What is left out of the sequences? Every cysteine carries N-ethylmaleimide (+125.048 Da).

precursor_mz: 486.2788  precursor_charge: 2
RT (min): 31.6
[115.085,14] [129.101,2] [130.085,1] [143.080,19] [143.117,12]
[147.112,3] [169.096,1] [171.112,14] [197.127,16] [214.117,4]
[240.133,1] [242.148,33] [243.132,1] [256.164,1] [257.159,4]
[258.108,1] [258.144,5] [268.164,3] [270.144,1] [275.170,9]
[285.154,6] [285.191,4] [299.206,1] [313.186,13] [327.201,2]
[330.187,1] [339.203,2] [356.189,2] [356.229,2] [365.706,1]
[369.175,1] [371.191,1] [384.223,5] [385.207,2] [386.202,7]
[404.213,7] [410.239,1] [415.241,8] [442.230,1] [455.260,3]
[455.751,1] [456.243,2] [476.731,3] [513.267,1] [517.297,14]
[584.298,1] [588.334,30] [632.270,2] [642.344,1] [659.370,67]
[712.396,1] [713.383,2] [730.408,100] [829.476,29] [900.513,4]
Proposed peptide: AVAAELAAQK - secure
Modified residues: none
Molecular formula: C42H74N12O14
Calculated mass: 970.5447 Da
Matched intensity: 68%
From protein: RHTO0S04e04830g1_1 (RHTO0S_04e04830g, A0A061APC5)
Position in protein: 162-171
Neutral mass: 970.543 Da
Residues whose order the peaks leave open: L6-A8
Labelled peaks: 147.112 is y1, 275.170 is y2, 659.370 is y6, 330.187 is y6^2+, 730.408 is y7, 365.706 is y7^2+, 900.513 is y9, 171.112 is b2, 242.148 is b3, 313.186 is b4, 442.230 is b5, 129.101 is y1-H2O, 130.085 is y1-NH3, 257.159 is y2-H2O, 258.144 is y2-NH3, 642.344 is y6-NH3, 712.396 is y7-H2O, 713.383 is y7-NH3, 143.117 is a2, 285.191 is a4, 115.085 is AA-CO internal, 143.080 is AA internal, 243.132 is EL internal, 256.164 is LAA internal, 371.191 is VAAE internal, 384.223 is LAAQ internal, 385.207 is AAEL internal

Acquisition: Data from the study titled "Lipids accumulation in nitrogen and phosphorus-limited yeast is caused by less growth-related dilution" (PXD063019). The study covers Yarrowia lipolytica and Rhodotorula toruloides. Experimental condition: strain: IFO0880; material: cells; method: label-free data-dependent acquisition, Orbitrap Fusion Lumos. The digest was prepared with trypsin. The experiment used HCD for fragmentation.